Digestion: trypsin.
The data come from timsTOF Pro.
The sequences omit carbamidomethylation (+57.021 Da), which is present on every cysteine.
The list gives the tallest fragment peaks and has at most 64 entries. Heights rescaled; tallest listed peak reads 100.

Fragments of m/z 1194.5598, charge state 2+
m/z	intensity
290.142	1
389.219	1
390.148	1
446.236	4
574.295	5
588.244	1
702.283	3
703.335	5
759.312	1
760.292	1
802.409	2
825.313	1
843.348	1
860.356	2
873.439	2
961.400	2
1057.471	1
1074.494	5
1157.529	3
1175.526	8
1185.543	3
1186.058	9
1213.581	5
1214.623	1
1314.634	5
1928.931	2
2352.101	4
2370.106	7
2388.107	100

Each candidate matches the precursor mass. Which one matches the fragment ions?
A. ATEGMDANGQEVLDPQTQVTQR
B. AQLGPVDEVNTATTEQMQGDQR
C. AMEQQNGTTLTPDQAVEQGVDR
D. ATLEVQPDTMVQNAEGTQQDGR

C fits best.

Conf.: very high
What each peak is: 290.142 y2, 389.219 y3, 446.236 y4, 574.295 y5, 703.335 y6, 802.409 y7, 873.439 y8, 1213.581 y11, 1314.634 y12, 1928.931 y18, 588.244 b5, 702.283 b6, 759.312 b7, 860.356 b8, 961.400 b9, 1074.494 b10, 1175.526 b11, 1057.471 b10-NH3, 1157.529 b11-H2O, 1185.543 precursor-H2O^2, 1186.058 precursor-NH3^2, 2388.107 precursor